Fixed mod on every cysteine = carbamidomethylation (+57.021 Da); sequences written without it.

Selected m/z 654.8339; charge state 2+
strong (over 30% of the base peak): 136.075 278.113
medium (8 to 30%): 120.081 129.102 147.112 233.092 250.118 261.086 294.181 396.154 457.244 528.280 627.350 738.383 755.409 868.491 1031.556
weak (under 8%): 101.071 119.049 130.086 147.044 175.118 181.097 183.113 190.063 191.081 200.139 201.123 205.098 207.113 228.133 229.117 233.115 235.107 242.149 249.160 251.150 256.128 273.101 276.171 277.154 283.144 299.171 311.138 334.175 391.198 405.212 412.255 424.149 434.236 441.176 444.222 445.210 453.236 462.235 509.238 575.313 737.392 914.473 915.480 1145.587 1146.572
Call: YNYLQVAYFK, probability 0.99
PTMs: none
Monoisotopic mass: 1307.6550 Da
Share of listed intensity explained: 81%
Cleavages seen: 9 of 9
From protein: Prolyl 3-hydroxylase 1 (P3H1, Q32P28)
Measured neutral mass: 1307.653 Da
Annotation:
  101.07 imm Q
  120.08 imm F
  129.10 y1-H2O
  130.09 y1-NH3
  136.08 imm Y
  147.11 y1
  200.14 internal QV-CO
  207.11 internal AY-CO
  228.13 internal QV
  235.11 internal AY
  242.15 internal LQ
  250.12 a2
  261.09 b2-NH3
  276.17 y2-H2O
  277.15 y2-NH3
  278.11 b2
  283.14 internal YF-CO
  294.18 y2
  299.17 internal QVA
  311.14 internal YF
  334.18 internal VAY
  391.20 internal NYL
  405.21 internal YLQ
  412.26 internal LQVA
  424.15 b3-NH3
  441.18 b3
  457.24 y3
  462.24 internal QVAY
  528.28 y4
  627.35 y5
  738.38 y6-NH3
  755.41 y6
  868.49 y7
  1031.56 y8
  1145.59 y9

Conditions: Material from Homo sapiens was analysed. The sample: run type: fraction series; strain: MHCC97H; material: cells; health: hepatocellular carcinoma; method: Q Exactive, data-dependent LC-MS/MS. The data were collected using HCD fragmentation.